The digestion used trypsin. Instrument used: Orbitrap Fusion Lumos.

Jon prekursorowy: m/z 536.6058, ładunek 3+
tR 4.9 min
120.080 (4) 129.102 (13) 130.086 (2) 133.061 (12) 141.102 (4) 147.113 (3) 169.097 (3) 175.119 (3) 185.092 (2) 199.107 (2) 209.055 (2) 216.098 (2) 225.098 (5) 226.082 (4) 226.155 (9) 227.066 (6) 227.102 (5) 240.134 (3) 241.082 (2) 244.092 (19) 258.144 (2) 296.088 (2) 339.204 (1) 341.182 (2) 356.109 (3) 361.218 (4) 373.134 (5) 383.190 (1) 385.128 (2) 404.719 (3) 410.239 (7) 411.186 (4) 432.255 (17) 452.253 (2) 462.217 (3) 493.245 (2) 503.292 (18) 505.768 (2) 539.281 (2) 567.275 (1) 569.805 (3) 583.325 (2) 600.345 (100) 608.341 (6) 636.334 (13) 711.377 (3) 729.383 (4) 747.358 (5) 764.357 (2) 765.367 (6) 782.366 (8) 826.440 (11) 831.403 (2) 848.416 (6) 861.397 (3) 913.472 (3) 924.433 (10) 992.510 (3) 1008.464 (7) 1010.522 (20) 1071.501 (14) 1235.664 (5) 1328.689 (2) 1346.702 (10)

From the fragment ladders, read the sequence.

Precursor neutral mass is 1606.796 Da (m/z 536.6058, charge state 3+).

y ladder as read from the C-terminus, with water plus a proton (19.018) as the base:
y1 175.119: +156.101 = R
y(n) 361.218: +186.099 = a gap that fits W, or S + V (order open)
y(n) 432.255: +71.037 = A
y(n) 503.292: +71.037 = A
y(n) 600.345: +97.053 = P
y(n) 729.383: +129.038 = E
y(n) 826.440: +97.057 = P
y(n) 913.472: +87.032 = S
y(n) 1010.522: +97.050 = P
y(n) 1235.664: +225.142 = a gap that fits K + P (order open)
Gap between the last y ion and the whole peptide (MH+): 372.14 = possibly W + W

b series (read from the N-terminus; start 1.007, a proton):
b2 244.092: +243.085 = a gap that fits D + Q, or E + N, or G + W (order open)
b3 373.134: +129.042 = E
b(n) 782.366: +409.232 = residues not identified by this step
b(n) 1008.464: +226.098 = a gap that fits E + P (order open)

The steps fix [gap 243.085]E[gap 225.142]PSPEPAA[gap 186.099]R, where a mass stands for residues that they leave open.

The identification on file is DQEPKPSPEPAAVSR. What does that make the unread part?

243.085 = DQ (calculated 243.086)
225.142 = PK (calculated 225.148)
186.099 = VS (calculated 186.100)
Calculated mass 1606.795 Da; observed 1606.796 Da.

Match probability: 99%
Assigned peaks: 175.119 (y1 +R) | 361.218 (y3 +VS) | 432.255 (y4 +A) | 503.292 (y5 +A) | 600.345 (y6 +P) | 729.383 (y7 +E) | 826.440 (y8 +P) | 913.472 (y9 +S) | 1010.522 (y10 +P) | 505.768 (y10^2+) | 1235.664 (y12 +PK) | 244.092 (b2 +DQ) | 373.134 (b3 +E) | 782.366 (b7) | 1008.464 (b9 +PE) | 711.377 (y7-18) | 404.719 (y8-18^2+) | 992.510 (y10-18) | 1346.702 (y13-18) | 226.082 (b2-18) | 227.066 (b2-17) | 356.109 (b3-17) | 764.357 (b7-18) | 216.098 (a2) | 141.102 (internal-PA-28) | 169.097 (internal-PA) | 185.092 (internal-PS) | 199.107 (internal-EP-28) | 226.155 (internal-PK) | 227.102 (internal-EP) | 240.134 (internal-PAA) | 258.144 (internal-AVS) | 339.204 (internal-PAAV) | 410.239 (internal-PKPS) | 411.186 (internal-PSPE) | 452.253 (internal-EPKP) | 636.334 (internal-PKPSPE)